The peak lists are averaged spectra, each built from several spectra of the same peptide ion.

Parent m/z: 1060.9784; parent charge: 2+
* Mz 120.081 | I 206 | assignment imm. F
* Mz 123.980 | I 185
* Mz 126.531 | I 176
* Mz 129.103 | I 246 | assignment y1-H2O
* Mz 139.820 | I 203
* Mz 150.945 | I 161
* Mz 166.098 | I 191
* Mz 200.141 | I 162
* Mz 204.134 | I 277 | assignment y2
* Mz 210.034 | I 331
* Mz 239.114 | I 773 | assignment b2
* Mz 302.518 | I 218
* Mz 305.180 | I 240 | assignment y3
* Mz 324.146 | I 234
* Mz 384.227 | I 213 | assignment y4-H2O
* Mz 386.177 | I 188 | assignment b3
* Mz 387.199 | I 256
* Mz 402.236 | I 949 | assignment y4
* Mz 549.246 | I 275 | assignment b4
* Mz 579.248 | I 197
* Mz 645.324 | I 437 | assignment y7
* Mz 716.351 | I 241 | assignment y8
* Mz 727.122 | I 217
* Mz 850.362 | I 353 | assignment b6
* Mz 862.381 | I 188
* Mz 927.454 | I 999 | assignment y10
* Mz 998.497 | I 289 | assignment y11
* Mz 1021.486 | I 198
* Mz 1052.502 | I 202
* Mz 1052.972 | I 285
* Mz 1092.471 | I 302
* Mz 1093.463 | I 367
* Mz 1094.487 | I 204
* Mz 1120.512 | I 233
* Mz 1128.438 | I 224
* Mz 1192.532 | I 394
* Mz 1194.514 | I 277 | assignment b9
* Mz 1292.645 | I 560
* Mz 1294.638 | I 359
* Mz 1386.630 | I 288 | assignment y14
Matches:
1. HTFYWN[Deamidated]C[Carbamidomethyl]LAPNAGGEPTGK | 0.99
Calculated mass: 2119.9422 Da
Backbone bonds with an ion: 12 of 18
From protein: Superoxide dismutase [Fe] (sodB, P0AGD3)
Residues: 74-92
Organism: Escherichia coli
Order taken from the database: H1-T2, C7-L8, P10-N11, G13-E15, G18-K19

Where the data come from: The sample originates from Escherichia coli. How were the ions fragmented? By HCD.